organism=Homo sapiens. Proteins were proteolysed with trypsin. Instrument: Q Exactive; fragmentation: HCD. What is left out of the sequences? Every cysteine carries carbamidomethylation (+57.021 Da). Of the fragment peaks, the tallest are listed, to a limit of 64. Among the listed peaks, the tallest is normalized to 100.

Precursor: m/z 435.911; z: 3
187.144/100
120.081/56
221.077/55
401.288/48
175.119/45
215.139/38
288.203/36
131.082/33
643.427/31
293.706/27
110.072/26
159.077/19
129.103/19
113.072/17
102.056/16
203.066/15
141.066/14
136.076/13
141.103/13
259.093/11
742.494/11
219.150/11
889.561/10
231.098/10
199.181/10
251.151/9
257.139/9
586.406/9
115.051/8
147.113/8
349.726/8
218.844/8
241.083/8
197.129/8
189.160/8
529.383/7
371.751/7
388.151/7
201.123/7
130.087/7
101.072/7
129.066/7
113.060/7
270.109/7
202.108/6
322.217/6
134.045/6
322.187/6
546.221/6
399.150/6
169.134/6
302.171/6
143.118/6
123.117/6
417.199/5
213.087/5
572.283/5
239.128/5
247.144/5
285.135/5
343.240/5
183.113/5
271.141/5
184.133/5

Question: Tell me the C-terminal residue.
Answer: Arginine, i.e. R.

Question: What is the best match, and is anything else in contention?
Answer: GTEEFVK[GG]ILR, 99%

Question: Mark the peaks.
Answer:
102.056  E immonium
120.081  F immonium
131.082  a2
141.066  b2-H2O
159.077  b2
175.119  y1
270.109  b3-H2O
288.203  y2
322.217  y4²⁺
371.751  y5²⁺
399.150  b4-H2O
401.288  y3
546.221  b5-H2O
643.427  y4
742.494  y5
889.561  y6

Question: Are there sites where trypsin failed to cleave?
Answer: Zero missed sites.

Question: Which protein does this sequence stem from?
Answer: Sodium channel regulatory subunit beta-1 (SCN1B, Q07699), residues 63 to 72.

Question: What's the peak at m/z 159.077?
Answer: You are looking at b2 at m/z 159.077, which corresponds to the first 2 residues (GT), charge 1+.

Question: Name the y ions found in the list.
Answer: y1, y2, y3, y4, y5 and y6.